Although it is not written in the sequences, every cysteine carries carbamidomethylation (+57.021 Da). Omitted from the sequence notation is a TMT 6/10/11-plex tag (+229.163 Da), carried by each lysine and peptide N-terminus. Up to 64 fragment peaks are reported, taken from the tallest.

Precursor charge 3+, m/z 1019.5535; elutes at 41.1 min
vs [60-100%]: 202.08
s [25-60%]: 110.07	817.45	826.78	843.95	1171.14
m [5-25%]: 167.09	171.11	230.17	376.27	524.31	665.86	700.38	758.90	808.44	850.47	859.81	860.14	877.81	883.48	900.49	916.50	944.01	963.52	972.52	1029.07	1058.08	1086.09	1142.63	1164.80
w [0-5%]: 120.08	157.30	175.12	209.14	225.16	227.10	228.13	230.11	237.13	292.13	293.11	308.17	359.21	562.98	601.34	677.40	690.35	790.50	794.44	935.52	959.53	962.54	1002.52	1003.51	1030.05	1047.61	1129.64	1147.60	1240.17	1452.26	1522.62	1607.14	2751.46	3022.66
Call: ETETKPGEWVAISGIGGLGHVAVQY (confidence 0.99)
PTMs: only the fixed ones
Elemental formula: C133[13C]8H220N32[15N]2O41
Monoisotopic mass: 3055.6384 Da
Precursor mass error: +0.1 ppm
Ions assigned: Imm-H = 110.07; int. VA = 171.11; int. HV-CO = 209.14; int. VQ = 228.13; tag ion = 230.17; int. HV = 237.13; y2-H2O = 292.13; y2-NH3 = 293.11; int. LGH = 308.17; b1 = 359.21; b5++ = 524.31; b7++ = 601.34; b8++ = 665.86; b4 = 690.35; b9++ = 758.90; b10++ = 808.44; b11++ = 843.95; b12++ = 900.49; b13++ = 944.01; b14-H2O++ = 963.52; b14++ = 972.52; b15++ = 1029.07; b5 = 1047.61; b17++ = 1086.09; b18++ = 1142.63; b19++ = 1171.14

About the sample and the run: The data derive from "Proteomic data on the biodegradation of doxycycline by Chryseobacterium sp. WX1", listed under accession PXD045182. The sample was sourced from Chryseobacterium sp. P567. Sample conditions: strain: WX1; material: cells; time: 24 h; medium: doxycycline degradation medium. Enzyme: trypsin. Peptides were fragmented with HCD and the spectra were recorded on Orbitrap Exploris 480.